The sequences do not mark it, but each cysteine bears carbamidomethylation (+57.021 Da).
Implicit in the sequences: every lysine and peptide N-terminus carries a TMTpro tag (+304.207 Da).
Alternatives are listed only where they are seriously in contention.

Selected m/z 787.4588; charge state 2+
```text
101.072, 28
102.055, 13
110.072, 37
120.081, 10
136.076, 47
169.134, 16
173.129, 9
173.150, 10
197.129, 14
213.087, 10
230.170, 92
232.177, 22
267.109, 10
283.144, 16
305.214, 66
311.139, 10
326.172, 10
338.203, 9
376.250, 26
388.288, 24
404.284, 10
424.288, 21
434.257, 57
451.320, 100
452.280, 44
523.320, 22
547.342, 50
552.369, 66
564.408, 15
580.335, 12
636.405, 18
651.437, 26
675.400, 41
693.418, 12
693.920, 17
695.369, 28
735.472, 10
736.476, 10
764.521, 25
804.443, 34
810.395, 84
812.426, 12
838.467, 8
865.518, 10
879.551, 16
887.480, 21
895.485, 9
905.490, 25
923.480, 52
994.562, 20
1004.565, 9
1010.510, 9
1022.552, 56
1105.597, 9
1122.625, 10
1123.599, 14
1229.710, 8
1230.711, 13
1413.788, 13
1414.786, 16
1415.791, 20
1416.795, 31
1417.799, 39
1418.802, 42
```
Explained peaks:
ion	m/z
y1	451.320
y2	552.369
y3	651.437
y4	764.521
y5	879.551
y6	994.562
y7	1122.625
b1	452.280
b2	580.335
b3	695.369
b4	810.395
b5	923.480
b6	1022.552
b7	1123.599
b7-H2O	1105.597
a1	424.288
a5	895.485
immonium Q	101.072
immonium F	120.081
tag ion	305.214
Candidates: {"FQDDLVTK": "99%"}
PTMs: only the fixed ones
Theoretical neutral mass: 1572.9009 Da
Matched intensity: 42%
Backbone bonds with an ion: 7 of 7
Taxon: Arabidopsis thaliana
Precursor neutral mass: 1572.903 Da
Order taken from the database: none

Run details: Sample species: Arabidopsis thaliana. The sample: material: seedlings; medium: MS solid medium. Cleavage enzyme: trypsin. Acquisition details: instrument Q Exactive HF, fragmentation HCD.